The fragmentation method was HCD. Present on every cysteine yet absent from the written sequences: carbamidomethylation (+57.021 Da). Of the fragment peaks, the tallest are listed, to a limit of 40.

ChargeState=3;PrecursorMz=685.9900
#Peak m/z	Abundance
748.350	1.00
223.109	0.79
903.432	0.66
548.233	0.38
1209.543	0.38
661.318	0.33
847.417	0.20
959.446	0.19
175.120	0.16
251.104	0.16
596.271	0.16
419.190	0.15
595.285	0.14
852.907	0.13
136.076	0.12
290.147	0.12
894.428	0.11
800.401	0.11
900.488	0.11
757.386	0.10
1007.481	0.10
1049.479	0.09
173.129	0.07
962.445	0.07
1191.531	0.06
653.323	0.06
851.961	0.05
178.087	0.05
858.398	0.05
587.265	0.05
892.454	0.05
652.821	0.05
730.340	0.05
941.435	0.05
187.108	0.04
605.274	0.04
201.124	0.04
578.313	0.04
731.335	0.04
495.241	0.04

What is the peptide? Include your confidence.
SYTSRPSLDSDVSLEEDR
Confidence in the match: 0.99

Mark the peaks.
Y immonium (136.08), int(SL-CO) (173.13), y1 (175.12), int(VS) (187.11), int(SL) (201.12), a2 (223.11), b2 (251.10), y2 (290.15), y3 (419.19), b9-H2O^2+ (495.24), y4 (548.23), b5 (595.29), b11-H2O^2+ (596.27), b11^2+ (605.27), y5 (661.32), y6-H2O (730.34), y13^2+ (731.34), y6 (748.35), y7 (847.42), y15^2+ (852.91), b8 (892.45), y16-H2O^2+ (894.43), y16^2+ (903.43), y8 (962.45), b9 (1007.48), y9 (1049.48), b11-H2O (1191.53), b11 (1209.54)